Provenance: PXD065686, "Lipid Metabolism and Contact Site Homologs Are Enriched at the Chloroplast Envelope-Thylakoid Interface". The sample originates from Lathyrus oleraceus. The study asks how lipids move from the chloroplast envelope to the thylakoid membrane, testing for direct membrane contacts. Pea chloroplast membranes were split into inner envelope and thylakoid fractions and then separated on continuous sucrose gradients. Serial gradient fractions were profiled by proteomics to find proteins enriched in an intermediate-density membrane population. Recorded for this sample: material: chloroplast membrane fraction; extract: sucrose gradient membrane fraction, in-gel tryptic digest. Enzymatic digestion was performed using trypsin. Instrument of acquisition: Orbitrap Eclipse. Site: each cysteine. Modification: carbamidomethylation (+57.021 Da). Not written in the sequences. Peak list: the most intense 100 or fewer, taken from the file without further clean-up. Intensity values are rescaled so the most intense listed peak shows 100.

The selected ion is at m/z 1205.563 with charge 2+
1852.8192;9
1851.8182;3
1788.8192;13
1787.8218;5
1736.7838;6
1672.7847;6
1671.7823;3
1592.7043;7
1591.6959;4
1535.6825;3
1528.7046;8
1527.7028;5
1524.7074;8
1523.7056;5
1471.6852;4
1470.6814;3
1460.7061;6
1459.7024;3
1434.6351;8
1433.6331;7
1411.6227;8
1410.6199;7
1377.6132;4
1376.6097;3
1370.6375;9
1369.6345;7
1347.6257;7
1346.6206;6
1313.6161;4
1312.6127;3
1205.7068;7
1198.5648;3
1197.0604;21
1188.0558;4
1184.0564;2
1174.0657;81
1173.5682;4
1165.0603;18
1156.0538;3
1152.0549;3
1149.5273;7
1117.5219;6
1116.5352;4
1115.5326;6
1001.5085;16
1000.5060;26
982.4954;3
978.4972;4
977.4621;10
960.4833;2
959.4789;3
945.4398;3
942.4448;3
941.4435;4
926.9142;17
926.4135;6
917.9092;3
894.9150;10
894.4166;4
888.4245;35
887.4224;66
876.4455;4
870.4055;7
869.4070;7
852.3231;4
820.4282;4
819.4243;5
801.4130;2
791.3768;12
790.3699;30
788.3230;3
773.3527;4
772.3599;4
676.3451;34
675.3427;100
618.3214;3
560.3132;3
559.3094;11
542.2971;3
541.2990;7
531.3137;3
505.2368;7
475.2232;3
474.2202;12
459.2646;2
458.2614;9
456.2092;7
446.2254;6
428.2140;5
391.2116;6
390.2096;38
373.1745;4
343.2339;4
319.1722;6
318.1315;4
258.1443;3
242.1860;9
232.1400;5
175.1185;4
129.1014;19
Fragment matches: 175.1185: y1 +R; 232.1400: y2 +G; 319.1722: y3 +S; 390.2096: y4 +A; 505.2368: y5 +D; 618.3214: y6 +L; 675.3427: y7 +G; 790.3699: y8 +N(deam); 887.4224: y9 +P; 1000.5060: y10 +L; 1115.5326: y11 +D; 1376.6097: y14 +GGM(ox); 1433.6331: y15 +G; 1591.6959: y17 +GT; 1851.8182: y19 +PY; 926.4135: y19(2+); 242.1860: b2 +IK; 343.2339: b3 +T; 458.2614: b4 +D; 559.3094: b5 +T; 819.4243: b7 +PY; 876.4455: b8 +G; 1410.6199: b14; 1523.7056: b15 +L; 772.3599: y8-H2O; 869.4070: y9-H2O; 982.4954: y10-H2O; 1198.5648: y12-CH4SO; 1312.6127: y14-CH4SO; 1369.6345: y15-CH4SO; 1470.6814: y16-CH4SO; 1527.7028: y17-CH4SO; 1787.8218: y19-CH4SO; 894.4166: y19-CH4SO(2+); 541.2990: b5-H2O; 801.4130: b7-H2O; 959.4789: b9-H2O; 1346.6206: b14-CH4SO; 1459.7024: b15-CH4SO; 1671.7823: b17-CH4SO; 531.3137: a5; 1173.5682: precursor-CH4SO(2+); 1197.0604: precursor-NH3(2+); 318.1315: internal TDT; 446.2254: internal KTDT; 391.2116: y4+i; 459.2646: b4+i; 542.2971: b5-H2O+i; 560.3132: b5+i; 676.3451: y7+i; 791.3768: y8+i; 820.4282: b7+i; 870.4055: y9-H2O+i; 888.4245: y9+i; 960.4833: b9-H2O+i; 1001.5085: y10+i; 1116.5352: y11+i; 1313.6161: y14-CH4SO+i; 1347.6257: b14-CH4SO+i; 1370.6375: y15-CH4SO+i; 1377.6132: y14+i; 1411.6227: b14+i; 1434.6351: y15+i; 1471.6852: y16-CH4SO+i; 1524.7074: b15+i; 1528.7046: y17-CH4SO+i; 1592.7043: y17+i
Candidates: {"IKTDTPYGTGGGM(ox)DLPN(deam)GLDASGR": "99%"}
Intensity explained: 70%; Cleavages seen: 19 of 23; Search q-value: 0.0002; Taxon: Pisum sativum; Neutral mass: 2409.111 Da; Stretches of unproven order: I1-K2, P6-Y7, G11-M13